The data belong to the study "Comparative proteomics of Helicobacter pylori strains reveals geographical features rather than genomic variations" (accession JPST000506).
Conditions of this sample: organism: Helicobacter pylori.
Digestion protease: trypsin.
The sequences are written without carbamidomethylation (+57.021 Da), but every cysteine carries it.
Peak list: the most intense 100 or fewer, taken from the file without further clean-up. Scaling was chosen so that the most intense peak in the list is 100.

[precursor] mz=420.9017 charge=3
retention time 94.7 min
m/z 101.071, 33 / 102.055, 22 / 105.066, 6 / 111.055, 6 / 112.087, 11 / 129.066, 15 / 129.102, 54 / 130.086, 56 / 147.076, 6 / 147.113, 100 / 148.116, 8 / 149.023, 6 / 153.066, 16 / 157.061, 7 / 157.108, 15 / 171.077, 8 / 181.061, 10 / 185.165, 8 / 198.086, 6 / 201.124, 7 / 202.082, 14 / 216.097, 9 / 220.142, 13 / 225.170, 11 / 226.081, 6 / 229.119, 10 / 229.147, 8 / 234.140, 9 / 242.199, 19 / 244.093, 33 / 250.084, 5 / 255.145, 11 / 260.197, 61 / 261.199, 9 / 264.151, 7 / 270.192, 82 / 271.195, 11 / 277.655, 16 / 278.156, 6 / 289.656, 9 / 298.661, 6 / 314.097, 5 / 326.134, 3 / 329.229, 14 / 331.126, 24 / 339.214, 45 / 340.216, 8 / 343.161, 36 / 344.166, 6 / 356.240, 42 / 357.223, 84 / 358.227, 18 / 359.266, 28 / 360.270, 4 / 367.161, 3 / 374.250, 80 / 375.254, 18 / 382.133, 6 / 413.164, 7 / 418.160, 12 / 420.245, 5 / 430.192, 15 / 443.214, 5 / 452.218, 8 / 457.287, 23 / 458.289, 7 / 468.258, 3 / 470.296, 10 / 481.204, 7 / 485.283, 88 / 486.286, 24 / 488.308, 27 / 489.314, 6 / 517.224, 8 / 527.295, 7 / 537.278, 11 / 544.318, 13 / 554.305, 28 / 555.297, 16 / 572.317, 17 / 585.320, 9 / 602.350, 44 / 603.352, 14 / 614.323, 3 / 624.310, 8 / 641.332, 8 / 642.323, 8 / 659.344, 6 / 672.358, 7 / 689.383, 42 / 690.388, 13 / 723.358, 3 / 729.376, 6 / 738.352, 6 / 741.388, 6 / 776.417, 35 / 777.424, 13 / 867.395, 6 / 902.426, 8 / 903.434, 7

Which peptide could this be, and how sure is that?
RLSQSSNEVIK
Estimated confidence: confident

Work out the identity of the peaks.
101.071 imm. Q, 102.055 imm. E, 112.087 imm. R-NH3, 129.102 y1-H2O, 130.086 y1-NH3, 147.113 y1, 148.116 y1 isotope, 198.086 SQ-H2O internal, 201.124 LS internal, 202.082 SN internal, 216.097 SQ internal, 226.081 NE-H2O internal, 229.119 EV internal, 234.140 b4-H2O^2, 242.199 a2, 244.093 NE internal, 260.197 y2, 261.199 y2 isotope, 270.192 b2, 271.195 b2 isotope, 277.655 b5-H2O^2, 278.156 b5-H2O^2 isotope, 329.229 a3, 331.126 SNE internal, 339.214 b3-H2O, 340.216 b3-H2O isotope, 343.161 NEV internal, 344.166 NEV internal isotope, 357.223 b3, 358.227 b3 isotope, 359.266 y3, 360.270 y3 isotope, 418.160 SSNE internal, 430.192 SNEV internal, 457.287 a4, 458.289 a4 isotope, 468.258 b4-NH3, 470.296 y4-H2O, 485.283 b4, 486.286 b4 isotope, 488.308 y4, 489.314 y4 isotope, 544.318 a5, 554.305 b5-H2O, 572.317 b5, 585.320 y5-NH3, 602.350 y5, 603.352 y5 isotope, 641.332 b6-H2O, 642.323 b6-NH3, 659.344 b6, 672.358 y6-NH3, 689.383 y6, 690.388 y6 isotope, 776.417 y7, 777.424 y7 isotope, 902.426 b8, 903.434 b8 isotope

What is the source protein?
50S ribosomal protein L22 (HK440_03265, A0AAE7DU84, Helicobacter pylori), residues 113 to 123.